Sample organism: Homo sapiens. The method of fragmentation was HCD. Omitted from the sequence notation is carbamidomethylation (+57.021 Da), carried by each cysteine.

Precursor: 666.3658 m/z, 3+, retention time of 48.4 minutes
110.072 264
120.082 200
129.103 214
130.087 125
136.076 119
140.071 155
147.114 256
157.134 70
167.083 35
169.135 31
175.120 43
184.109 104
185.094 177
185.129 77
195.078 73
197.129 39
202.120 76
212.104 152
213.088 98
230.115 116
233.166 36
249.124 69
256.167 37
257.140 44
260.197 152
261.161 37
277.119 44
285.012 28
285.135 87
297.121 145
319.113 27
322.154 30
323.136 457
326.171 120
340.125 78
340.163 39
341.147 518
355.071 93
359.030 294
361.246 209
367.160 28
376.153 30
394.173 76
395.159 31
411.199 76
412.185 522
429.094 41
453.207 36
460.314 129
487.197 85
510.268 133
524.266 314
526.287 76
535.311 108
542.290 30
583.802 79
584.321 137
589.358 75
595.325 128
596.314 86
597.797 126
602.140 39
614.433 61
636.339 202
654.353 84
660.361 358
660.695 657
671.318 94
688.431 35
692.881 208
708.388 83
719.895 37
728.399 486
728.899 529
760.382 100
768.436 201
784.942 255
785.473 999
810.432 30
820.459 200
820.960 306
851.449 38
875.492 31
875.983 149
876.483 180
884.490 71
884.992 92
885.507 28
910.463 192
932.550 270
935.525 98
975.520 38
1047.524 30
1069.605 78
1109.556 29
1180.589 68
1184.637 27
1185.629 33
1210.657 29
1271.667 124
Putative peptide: QTQALAISDHFPVEVTLK
ID confidence: near certain, 99%
Molecular formula: C90H145N23O28
Precursor error: +6.3 ppm
Bonds covered: 16 of 17
Taxon: Homo sapiens
Measured neutral mass: 1996.076 Da
Residues the ladder does not order: Q1-T2
Ion assignments: 785.473 is y7; 660.695 is precursor-NH3+++; 728.899 is y13++ iso1; 412.185 is b4-NH3; 341.147 is b3-NH3; 728.399 is y13++; 660.361 is precursor-H2O+++; 524.266 is b10-H2O++; 820.960 is y15++ iso1; 932.550 is y8; 110.072 is H immonium; 147.114 is y1; 784.942 is y14++; 129.103 is y1-H2O; 361.246 is y3; 692.881 is y12++; 636.339 is y11++; 820.459 is y15++; 120.082 is F immonium; 910.463 is b9-H2O; 876.483 is y16-NH3++ iso1; 260.197 is y2; 212.104 is b2-H2O; 875.983 is y16-NH3++; 460.314 is y4; 595.325 is b6-H2O; 597.797 is b11-H2O++; 130.087 is y1-NH3; 1271.667 is y11; 326.171 is int PVE; 230.115 is b2; 535.311 is y9++; 760.382 is b14-H2O++; 213.088 is b2-NH3; 884.992 is y16++ iso1; 285.135 is int HF; 487.197 is int SDHF; 1069.605 is y9; 340.125 is int SDH; 185.129 is int AL; 526.287 is int PVEVT; 202.120 is a2; 411.199 is b4-H2O; 589.358 is y5; 884.490 is y16++; 157.134 is int AL-CO; 257.140 is int HF-CO; 340.163 is b3-H2O; 197.129 is int PV; 256.167 is int ALA; 688.431 is y6; 169.135 is int PV-CO; 875.492 is y16-H2O++; 1047.524 is b10-H2O; 542.290 is b5; 1184.637 is y10